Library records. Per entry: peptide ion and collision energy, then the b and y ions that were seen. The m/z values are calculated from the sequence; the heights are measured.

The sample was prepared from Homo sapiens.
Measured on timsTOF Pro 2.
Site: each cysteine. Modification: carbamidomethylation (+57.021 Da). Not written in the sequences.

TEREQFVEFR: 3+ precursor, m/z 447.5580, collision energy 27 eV
(322.187,72.46) "y2"
(451.230,44.92) "y3"
(516.241,46.39) "b4"
(550.298,100.00) "y4"
(555.788,37.67) "y8^2"
(644.300,95.65) "b5"
(697.367,15.94) "y5"
(791.368,39.14) "b6"
(890.437,73.93) "b7"
(954.468,14.49) "y7"

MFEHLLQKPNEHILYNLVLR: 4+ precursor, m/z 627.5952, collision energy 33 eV
(279.116,61.47) "b2"
(288.203,47.92) "y2"
(387.271,54.15) "y3"
(500.355,94.78) "y4"
(545.218,53.12) "b4"
(614.398,57.28) "y5"
(619.821,73.97) "b10^2"
(658.302,26.05) "b5"
(740.917,14.59) "y12^2"
(752.872,100.00) "b12^2"
(771.386,11.46) "b6"
(777.462,10.42) "y6"
(809.414,60.40) "b13^2"
(890.546,83.35) "y7"
(899.444,34.38) "b7"
(982.078,26.05) "y16^2"
(1003.630,10.42) "y8"
(1004.509,63.53) "b16^2"
(1027.539,11.46) "b8"
(1140.689,29.17) "y9"
(1367.678,40.62) "b11"

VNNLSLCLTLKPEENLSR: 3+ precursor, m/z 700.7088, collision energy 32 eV
(214.119,21.02) "b2"
(328.162,42.04) "b3"
(422.712,52.20) "y7^2"
(441.246,24.63) "b4"
(486.759,32.62) "y8^2"
(489.278,48.56) "y4"
(528.278,15.94) "b5"
(543.301,42.04) "y9^2"
(593.825,15.22) "y10^2"
(618.321,18.84) "y5"
(650.367,39.14) "y11^2"
(730.382,70.31) "y12^2"
(786.924,35.50) "y13^2"
(801.392,15.94) "b7"
(830.440,94.19) "y14^2"
(844.416,63.77) "y7"
(886.982,100.00) "y15^2"
(914.476,7.24) "b8"
(944.004,36.96) "y16^2"
(972.511,25.37) "y8"
(1001.025,70.31) "y17^2"
(1085.595,36.23) "y9"
(1186.643,7.97) "y10"
(1299.727,32.62) "y11"
(1459.757,40.58) "y12"
(1572.841,14.49) "y13"

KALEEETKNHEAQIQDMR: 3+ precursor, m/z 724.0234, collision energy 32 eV
(306.159,79.59) "y2"
(313.223,25.51) "b3"
(442.266,59.18) "b4"
(549.245,78.56) "y4"
(564.267,89.79) "y9^2"
(571.309,23.47) "b5"
(590.801,74.51) "b10^2"
(621.288,33.67) "y10^2"
(655.323,51.03) "b11^2"
(662.329,43.87) "y5"
(690.841,10.21) "b12^2"
(700.351,64.31) "b6"
(754.871,24.49) "b13^2"
(790.388,31.64) "y6"
(800.381,24.49) "y13^2"
(801.399,100.00) "b7"
(861.425,45.92) "y7"
(864.902,39.79) "y14^2"
(875.442,50.00) "b15^2"
(929.494,23.47) "b8"
(932.955,56.10) "b16^2"
(985.965,40.82) "y16^2"
(990.467,11.22) "y8"
(998.476,67.33) "b17^2"
(1021.484,50.00) "y17^2"
(1180.596,62.26) "b10"
(1241.569,10.21) "y10"

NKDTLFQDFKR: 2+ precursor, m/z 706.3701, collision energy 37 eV
(450.282,23.07) "y3"
(459.220,10.99) "b4"
(565.309,100.00) "y4"
(693.368,12.08) "y5"
(840.436,76.90) "y6"
(953.520,72.51) "y7"
(1054.568,48.34) "y8"
(1169.595,40.65) "y9"

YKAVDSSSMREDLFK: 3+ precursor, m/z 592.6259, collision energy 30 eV
(407.265,53.12) "y3"
(563.271,100.00) "b10^2"
(600.290,15.62) "y10^2"
(657.803,87.50) "y11^2"
(685.306,62.50) "b12^2"
(742.856,46.88) "y13^2"
(806.904,64.06) "y14^2"
(807.436,43.75) "y6"
(1112.541,34.38) "y9"
(1314.599,15.62) "y11"

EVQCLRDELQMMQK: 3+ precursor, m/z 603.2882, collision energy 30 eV
(275.171,39.16) "y2"
(406.212,79.15) "y3"
(515.735,14.17) "b8^2"
(537.252,75.00) "y4"
(572.277,18.33) "b9^2"
(589.786,33.33) "y9^2"
(646.328,47.51) "y10^2"
(665.311,100.00) "y5"
(726.344,73.34) "y11^2"
(778.395,8.33) "y6"
(786.393,19.17) "b6"
(790.373,60.84) "y12^2"
(1022.465,8.33) "y8"

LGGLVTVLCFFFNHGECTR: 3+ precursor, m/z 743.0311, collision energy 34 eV
(341.218,10.10) "b4"
(436.197,24.24) "y3"
(510.719,47.49) "y8^2"
(541.334,46.46) "b6"
(737.803,49.49) "y11^2"
(759.320,100.00) "y6"
(794.345,49.49) "y12^2"
(843.879,86.87) "y13^2"
(894.403,24.24) "y14^2"
(943.937,11.11) "y15^2"
(1020.432,26.27) "y8"
(1057.501,71.73) "y18^2"
(1314.568,100.00) "y10"
(1587.683,38.38) "y12"

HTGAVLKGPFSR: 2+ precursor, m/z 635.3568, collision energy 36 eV
(239.114,21.36) "b2"
(296.135,15.45) "b3"
(367.172,25.90) "b4"
(466.241,14.55) "b5"
(563.294,100.00) "y5"
(579.325,4.54) "b6"
(691.389,21.81) "y6"
(707.420,10.00) "b7"
(764.441,11.82) "b8"
(804.473,46.83) "y7"
(903.541,10.91) "y8"
(974.578,5.91) "y9"
(1031.600,23.18) "y10"
(1132.647,10.00) "y11"

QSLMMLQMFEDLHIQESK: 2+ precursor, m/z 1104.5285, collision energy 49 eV
(329.182,45.61) "b3"
(363.187,10.53) "y3"
(460.222,32.45) "b4"
(491.246,41.24) "y4"
(591.263,37.72) "b5"
(604.330,40.36) "y5"
(704.347,26.32) "b6"
(741.389,8.77) "y6"
(832.406,100.00) "b7"
(854.473,44.73) "y7"
(969.500,50.88) "y8"
(1098.543,29.83) "y9"
(1110.514,10.53) "b9"
(1239.557,40.36) "b10"
(1245.611,31.57) "y10"
(1354.584,28.08) "b11"
(1376.651,23.68) "y11"
(1504.710,32.45) "y12"
(1604.727,25.44) "b13"
(1617.794,31.57) "y13"

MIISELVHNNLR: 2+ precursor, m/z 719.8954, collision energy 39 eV
(358.216,42.38) "b3"
(516.289,84.77) "y4"
(574.291,23.73) "b5"
(653.348,59.33) "y5"
(752.416,47.46) "y6"
(865.500,94.92) "y7"
(1081.575,100.00) "y9"
(1194.659,67.77) "y10"

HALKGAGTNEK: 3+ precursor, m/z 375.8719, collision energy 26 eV
(209.103,100.00) "b2"
(322.187,23.07) "b3"
(390.198,23.07) "y3"
(450.282,10.00) "b4"
(491.246,9.23) "y4"
(507.304,36.91) "b5"
(548.267,35.38) "y5"
(619.305,39.23) "y6"
(676.326,46.14) "y7"

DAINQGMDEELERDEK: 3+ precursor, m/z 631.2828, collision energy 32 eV
(300.155,35.38) "b3"
(414.198,58.45) "b4"
(459.730,61.52) "y7^2"
(524.251,100.00) "y8^2"
(542.257,72.31) "b5"
(547.283,15.38) "y4"
(647.285,35.38) "y10^2"
(675.796,70.75) "y11^2"
(739.825,60.01) "y12^2"
(789.410,32.30) "y6"
(796.846,96.92) "y13^2"
(1047.495,35.38) "y8"
(1162.522,18.46) "y9"
(1293.563,81.54) "y10"
(1350.584,73.83) "y11"